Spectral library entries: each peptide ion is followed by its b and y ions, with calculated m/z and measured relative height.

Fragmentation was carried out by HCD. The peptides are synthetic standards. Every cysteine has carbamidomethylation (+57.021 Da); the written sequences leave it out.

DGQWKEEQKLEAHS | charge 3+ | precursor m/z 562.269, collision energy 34
- (106.050;143) = y1
- (173.056;367) = b2
- (243.109;479) = y2
- (278.640;20) = y5++
- (301.114;459) = b3
- (314.146;336) = y3
- (342.687;82) = y6++
- (406.717;71) = y7++
- (437.190;20) = b7++
- (443.188;326) = y4
- (471.238;51) = y8++
- (487.194;112) = b4
- (535.759;122) = y9++
- (556.273;999) = y5
- (565.267;20) = b9++
- (599.807;357) = y10++
- (615.289;31) = b5
- (621.809;41) = b10++
- (684.367;367) = y6
- (686.331;31) = b11++
- (692.846;489) = y11++
- (721.849;112) = b12++
- (744.331;122) = b6
- (785.386;41) = y13++
- (790.379;31) = b13++
- (812.426;102) = y7
- (873.374;235) = b7
- (941.469;51) = y8
- (1001.432;92) = b8
- (1070.511;143) = y9

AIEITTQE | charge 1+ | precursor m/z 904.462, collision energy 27
- (185.128;260) = b2
- (276.119;669) = y2
- (314.171;979) = b3
- (377.167;599) = y3
- (427.255;649) = b4
- (478.214;999) = y4
- (528.303;959) = b5
- (591.298;360) = y5
- (629.350;350) = b6
- (757.409;200) = b7

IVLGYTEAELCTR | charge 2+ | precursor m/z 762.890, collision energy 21
- (175.119;30) = y1
- (213.160;579) = b2
- (276.167;70) = y2
- (326.244;180) = b3
- (383.265;120) = b4
- (436.197;180) = y3
- (546.329;170) = b5
- (549.281;170) = y4
- (571.761;40) = y9++
- (600.272;20) = y10++
- (647.376;70) = b6
- (656.814;999) = y11++
- (678.324;170) = y5
- (706.348;80) = y12++
- (749.361;260) = y6
- (776.419;60) = b7
- (847.456;50) = b8
- (878.404;210) = y7
- (976.499;50) = b9
- (979.451;410) = y8
- (1089.583;40) = b10
- (1142.515;130) = y9
- (1199.536;340) = y10
- (1249.613;10) = b11
- (1312.620;280) = y11

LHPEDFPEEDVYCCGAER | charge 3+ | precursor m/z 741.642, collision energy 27
- (175.119;70) = y1
- (251.150;160) = b2
- (296.629;20) = y5++
- (304.162;50) = y2
- (375.199;40) = y3
- (376.644;120) = y6++
- (418.701;50) = b7++
- (432.220;180) = y4
- (458.176;210) = y7++
- (477.246;20) = b4
- (483.222;40) = b8++
- (507.710;20) = y8++
- (547.743;60) = b9++
- (592.251;430) = y5
- (605.257;240) = b10++
- (654.791;50) = b11++
- (739.341;569) = b6
- (742.793;50) = y12++
- (752.281;729) = y6
- (816.338;20) = b13++
- (836.394;20) = b7
- (915.345;999) = y7
- (965.436;160) = b8
- (986.888;30) = y16++
- (1014.413;110) = y8
- (1094.479;50) = b9
- (1129.440;110) = y9
- (1209.506;390) = b10
- (1258.483;60) = y10
- (1308.574;180) = b11
- (1387.525;10) = y11
- (1471.638;40) = b12
- (1484.578;20) = y12

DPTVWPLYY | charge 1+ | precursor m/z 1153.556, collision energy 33
- (182.081;32) = y1
- (213.087;63) = b2
- (314.135;650) = b3
- (345.145;936) = y2
- (413.203;523) = b4
- (458.229;63) = y3
- (555.281;999) = y4
- (599.282;650) = b5
- (696.335;206) = b6
- (741.361;619) = y5

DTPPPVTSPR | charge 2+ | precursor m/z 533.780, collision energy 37
- (175.119;20) = y1
- (217.082;30) = b2
- (272.172;20) = y2
- (328.690;270) = y6++
- (359.204;30) = y3
- (377.216;999) = y7++
- (425.743;240) = y8++
- (460.251;150) = y4
- (559.320;100) = y5
- (656.373;739) = y6
- (753.425;539) = y7
- (850.478;210) = y8